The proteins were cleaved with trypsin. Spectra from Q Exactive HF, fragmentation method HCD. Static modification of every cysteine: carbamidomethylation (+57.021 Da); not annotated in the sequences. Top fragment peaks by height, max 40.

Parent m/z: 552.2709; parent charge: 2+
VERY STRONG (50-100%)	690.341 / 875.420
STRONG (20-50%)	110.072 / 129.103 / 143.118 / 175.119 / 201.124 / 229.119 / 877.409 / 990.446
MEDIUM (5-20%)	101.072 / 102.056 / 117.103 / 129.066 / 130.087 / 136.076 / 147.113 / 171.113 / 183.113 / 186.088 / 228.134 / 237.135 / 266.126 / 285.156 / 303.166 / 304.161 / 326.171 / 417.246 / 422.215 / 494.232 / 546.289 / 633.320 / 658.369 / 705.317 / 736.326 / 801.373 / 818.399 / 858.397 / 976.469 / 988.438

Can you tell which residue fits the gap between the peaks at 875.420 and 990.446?
The difference is 115.026, which corresponds to aspartate (D), residue mass 115.027.

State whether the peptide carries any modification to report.
No, none to report.

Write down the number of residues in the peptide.
A total of 10 residues.

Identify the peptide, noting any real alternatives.
- LDGQGSEIER [99%]

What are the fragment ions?
175.119 = y1, 304.161 = y2, 417.246 = y3, 546.289 = y4, 633.320 = y5, 690.341 = y6, 818.399 = y7, 875.420 = y8, 990.446 = y9, 229.119 = b2, 801.373 = y7-NH3, 858.397 = y8-NH3, 201.124 = a2, 186.088 = int(GQ), 101.072 = immonium Q, 102.056 = immonium E

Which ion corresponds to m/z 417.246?
The ion at m/z 417.246 is y3, corresponding to the last 3 residues (IER), charge 1+.